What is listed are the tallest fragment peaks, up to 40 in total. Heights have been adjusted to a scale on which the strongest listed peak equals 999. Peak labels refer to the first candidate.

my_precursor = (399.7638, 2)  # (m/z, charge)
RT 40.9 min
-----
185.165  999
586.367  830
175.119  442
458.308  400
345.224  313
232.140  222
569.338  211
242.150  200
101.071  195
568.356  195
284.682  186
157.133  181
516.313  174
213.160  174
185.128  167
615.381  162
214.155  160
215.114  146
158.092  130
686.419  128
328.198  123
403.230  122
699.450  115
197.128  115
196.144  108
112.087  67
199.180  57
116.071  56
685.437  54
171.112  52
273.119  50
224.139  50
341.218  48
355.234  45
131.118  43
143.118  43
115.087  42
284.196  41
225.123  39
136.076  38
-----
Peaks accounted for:
175.119 y1
232.140 y2
345.224 y3
458.308 y4
586.367 y5
699.450 y6
213.160 b2
341.218 b3
158.092 y1-NH3
215.114 y2-NH3
328.198 y3-NH3
569.338 y5-NH3
185.165 a2
143.118 internal-LG-CO
171.112 internal-LG
214.155 internal-IQ-CO
242.150 internal-IQ
284.196 internal-ILG
355.234 internal-IQI
101.071 imm Q
112.087 imm R-NH3
Peptide call: VIQILGR, high, 99%
Molecular formula: C36H67N11O9
Monoisotopic mass: 797.5123 Da
Error: +0.9 ppm
Measured neutral mass: 797.513 Da

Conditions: Species of origin: Synechococcus elongatus PCC 7942 = FACHB-805. Recorded for this sample: strain: PCC 7942; material: isolated thylakoid membranes; genotype: wild type; medium: BG11; treatment: growth light (40 µmol photons m-2 s-1); time: 14 days. Protease used: trypsin. Data were collected on Q Exactive.